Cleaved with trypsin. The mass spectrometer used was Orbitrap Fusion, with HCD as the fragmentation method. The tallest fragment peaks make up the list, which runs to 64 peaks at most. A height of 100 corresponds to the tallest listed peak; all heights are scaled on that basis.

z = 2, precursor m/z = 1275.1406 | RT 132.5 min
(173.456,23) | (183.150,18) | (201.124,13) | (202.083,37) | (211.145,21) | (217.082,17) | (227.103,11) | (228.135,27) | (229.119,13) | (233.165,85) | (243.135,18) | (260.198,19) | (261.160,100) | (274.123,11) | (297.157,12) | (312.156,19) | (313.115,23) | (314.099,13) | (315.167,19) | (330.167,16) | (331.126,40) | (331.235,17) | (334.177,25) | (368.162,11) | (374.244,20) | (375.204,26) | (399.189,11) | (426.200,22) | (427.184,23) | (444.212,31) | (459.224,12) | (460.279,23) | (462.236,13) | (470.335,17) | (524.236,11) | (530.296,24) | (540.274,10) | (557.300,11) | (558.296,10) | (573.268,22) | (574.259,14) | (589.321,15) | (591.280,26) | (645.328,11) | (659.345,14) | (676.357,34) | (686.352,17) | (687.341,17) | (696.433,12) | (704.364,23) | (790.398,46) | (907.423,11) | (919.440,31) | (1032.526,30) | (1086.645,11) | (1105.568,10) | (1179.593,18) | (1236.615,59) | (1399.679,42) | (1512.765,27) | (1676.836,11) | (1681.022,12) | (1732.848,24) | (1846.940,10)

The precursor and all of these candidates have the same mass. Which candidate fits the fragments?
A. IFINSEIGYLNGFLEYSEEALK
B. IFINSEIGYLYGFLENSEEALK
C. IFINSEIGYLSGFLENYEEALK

B fits best. In terms of matched b and y ions, the counts are 11 for A, 16 for B and 10 for C.

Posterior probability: 99%
Matched peaks: y2 260.198, y3 331.235, y4 460.279, y5 589.321, y6 676.357, y7 790.398, y8 919.440, y9 1032.526, y10 1179.593, y11 1236.615, y12 1399.679, y13 1512.765, y15 1732.848, b2 261.160, b3 374.244, b6 704.364, b5-17 558.296, b6-18 686.352, b6-17 687.341, a2 233.165, internal NS 202.083, internal SE 217.082, internal IN 228.135, internal EI 243.135, internal INS-18 297.157, internal SEI-18 312.156, internal NSE-18 313.115, internal INS 315.167, internal SEI 330.167, internal NSE 331.126, internal IGY 334.177, internal YGF 368.162, internal FIN 375.204, internal INSE 444.212, internal FINS 462.236